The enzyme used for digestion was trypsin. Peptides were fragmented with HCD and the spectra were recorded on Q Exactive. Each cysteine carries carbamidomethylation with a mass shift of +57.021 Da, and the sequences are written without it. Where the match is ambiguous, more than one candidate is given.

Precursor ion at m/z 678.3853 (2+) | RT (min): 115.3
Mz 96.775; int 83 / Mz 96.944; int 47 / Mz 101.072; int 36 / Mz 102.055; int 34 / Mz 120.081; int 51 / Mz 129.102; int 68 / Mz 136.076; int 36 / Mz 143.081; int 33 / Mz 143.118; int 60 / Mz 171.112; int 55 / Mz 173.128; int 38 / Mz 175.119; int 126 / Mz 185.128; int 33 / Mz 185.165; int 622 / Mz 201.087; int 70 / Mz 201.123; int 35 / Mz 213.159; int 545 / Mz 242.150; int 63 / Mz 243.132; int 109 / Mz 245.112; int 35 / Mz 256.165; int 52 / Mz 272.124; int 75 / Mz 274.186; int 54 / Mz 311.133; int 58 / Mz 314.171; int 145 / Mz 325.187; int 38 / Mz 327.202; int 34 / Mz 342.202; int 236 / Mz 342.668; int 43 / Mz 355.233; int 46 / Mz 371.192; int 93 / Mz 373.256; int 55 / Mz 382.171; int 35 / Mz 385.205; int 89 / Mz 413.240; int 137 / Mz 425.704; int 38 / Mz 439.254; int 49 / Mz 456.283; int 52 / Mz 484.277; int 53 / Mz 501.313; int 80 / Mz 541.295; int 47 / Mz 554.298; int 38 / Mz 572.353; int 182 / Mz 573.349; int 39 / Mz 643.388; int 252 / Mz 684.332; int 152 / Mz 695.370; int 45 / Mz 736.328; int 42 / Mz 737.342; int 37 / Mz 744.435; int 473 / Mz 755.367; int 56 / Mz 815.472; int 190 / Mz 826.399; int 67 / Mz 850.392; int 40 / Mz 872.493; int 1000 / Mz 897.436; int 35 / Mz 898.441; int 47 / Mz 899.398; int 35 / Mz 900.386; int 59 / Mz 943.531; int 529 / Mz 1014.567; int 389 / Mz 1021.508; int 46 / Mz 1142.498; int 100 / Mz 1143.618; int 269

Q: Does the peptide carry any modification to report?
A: No reportable modification.

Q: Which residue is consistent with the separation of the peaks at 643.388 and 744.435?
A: They sit 101.047 apart, and that matches threonine (T) (residue mass 101.048).

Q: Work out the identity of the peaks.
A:
175.12 → y1 +R
274.19 → y2 +V
373.26 → y3 +V
501.31 → y4 +Q
572.35 → y5 +A
643.39 → y6 +A
744.44 → y7 +T
815.47 → y8 +A
872.49 → y9 +G
943.53 → y10 +A
1014.57 → y11 +A
1143.62 → y12 +E
213.16 → b2 +VL
342.20 → b3 +E
413.24 → b4 +A
484.28 → b5 +A
541.30 → b6 +G
695.37 → b8-H2O
185.17 → a2
456.28 → a5
143.08 → internal-AA
201.09 → internal-EA
243.13 → internal-LE
272.12 → internal-EAA
314.17 → internal-LEA
327.20 → internal-QVV
385.21 → internal-LEAA
101.07 → Imm-Q
102.06 → Imm-E

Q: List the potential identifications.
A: VLEAAGATAAQVVR [99%]

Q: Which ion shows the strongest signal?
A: m/z 872.493 represents y9, namely the last 9 residues (GATAAQVVR), charge 1+.